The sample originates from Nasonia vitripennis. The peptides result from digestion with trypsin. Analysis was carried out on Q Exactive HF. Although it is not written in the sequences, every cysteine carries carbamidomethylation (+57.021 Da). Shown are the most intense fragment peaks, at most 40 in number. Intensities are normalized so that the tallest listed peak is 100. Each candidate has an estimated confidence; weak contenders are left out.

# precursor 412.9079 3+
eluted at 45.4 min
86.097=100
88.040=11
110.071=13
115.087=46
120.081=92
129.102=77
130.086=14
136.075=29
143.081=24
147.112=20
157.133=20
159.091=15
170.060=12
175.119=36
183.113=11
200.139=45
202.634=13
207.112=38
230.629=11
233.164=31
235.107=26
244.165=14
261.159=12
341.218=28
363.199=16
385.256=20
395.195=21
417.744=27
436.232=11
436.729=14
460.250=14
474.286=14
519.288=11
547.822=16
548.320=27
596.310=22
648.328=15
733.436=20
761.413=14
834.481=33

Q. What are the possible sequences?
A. AAFLTGKYPIR
Conf.: very strong

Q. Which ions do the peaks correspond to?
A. L/I immonium at 86.097; a2 at 115.087; F immonium at 120.081; Y immonium at 136.075; b2 at 143.081; y1 at 175.119; int. FL-CO at 233.164; int. FL at 261.159; y3 at 385.256; y7^2 at 417.744; y8^2 at 474.286; y9^2 at 547.822; y4 at 548.320; y6 at 733.436; y7 at 834.481

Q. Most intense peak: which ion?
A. The signal at m/z 86.097 corresponds to L/I immonium, namely the immonium ion of leucine or isoleucine.

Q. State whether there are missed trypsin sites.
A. 1 left uncut: after K7.